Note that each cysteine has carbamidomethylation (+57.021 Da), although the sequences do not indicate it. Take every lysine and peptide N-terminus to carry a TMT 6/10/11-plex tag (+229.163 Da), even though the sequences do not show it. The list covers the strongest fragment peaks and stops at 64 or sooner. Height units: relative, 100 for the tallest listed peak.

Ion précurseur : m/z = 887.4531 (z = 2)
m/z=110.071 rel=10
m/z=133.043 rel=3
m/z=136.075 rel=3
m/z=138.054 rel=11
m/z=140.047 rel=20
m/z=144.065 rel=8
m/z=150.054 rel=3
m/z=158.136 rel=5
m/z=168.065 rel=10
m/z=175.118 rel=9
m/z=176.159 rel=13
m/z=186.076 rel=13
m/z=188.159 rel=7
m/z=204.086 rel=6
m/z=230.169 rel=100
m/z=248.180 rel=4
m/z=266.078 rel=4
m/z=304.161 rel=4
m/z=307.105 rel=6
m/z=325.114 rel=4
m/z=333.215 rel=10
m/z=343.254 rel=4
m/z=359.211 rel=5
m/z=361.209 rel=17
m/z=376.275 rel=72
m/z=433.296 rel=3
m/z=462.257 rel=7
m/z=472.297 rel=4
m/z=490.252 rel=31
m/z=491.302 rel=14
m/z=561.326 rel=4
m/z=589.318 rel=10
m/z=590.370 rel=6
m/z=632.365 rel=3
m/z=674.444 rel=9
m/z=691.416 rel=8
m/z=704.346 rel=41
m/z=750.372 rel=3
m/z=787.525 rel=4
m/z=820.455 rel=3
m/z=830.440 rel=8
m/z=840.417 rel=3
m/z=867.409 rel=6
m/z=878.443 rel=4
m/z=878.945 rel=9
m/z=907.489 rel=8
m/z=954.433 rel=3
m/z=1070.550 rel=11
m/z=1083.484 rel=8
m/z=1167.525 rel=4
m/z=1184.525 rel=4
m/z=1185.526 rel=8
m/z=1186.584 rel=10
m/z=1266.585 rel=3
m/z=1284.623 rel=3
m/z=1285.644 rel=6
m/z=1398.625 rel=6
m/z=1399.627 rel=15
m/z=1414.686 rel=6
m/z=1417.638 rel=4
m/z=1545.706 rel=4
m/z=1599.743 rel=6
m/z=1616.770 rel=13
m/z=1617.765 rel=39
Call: MEVDYSETVDK (0.99)
PTMs: only the fixed ones | Monoisotopic mass: 1772.8908 Da | Explained intensity: 55% | Observed mass: 1772.892 Da | Residues the ladder does not order: none
Fragment matches:
tag ion 230.169
y1 376.275
b4 704.346
b2 490.252
b1 361.209
y2 491.302
y7 1070.550
b3 589.318
a1 333.215
y4 691.416
y6 907.489
b7 1083.484
a2 462.257
y3 590.370
b5 867.409
b10 1398.625
precursor-H2O 2+ 878.443
b8 1184.525
a3 561.326
Imm-Y 136.075
y5 820.455
b6 954.433

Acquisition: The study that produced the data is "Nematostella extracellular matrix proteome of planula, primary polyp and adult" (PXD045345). The sample originates from Nematostella vectensis. Sample conditions: material: decellularized mesoglea (extracellular matrix). Cleavage enzyme: trypsin. The instrument was Q Exactive.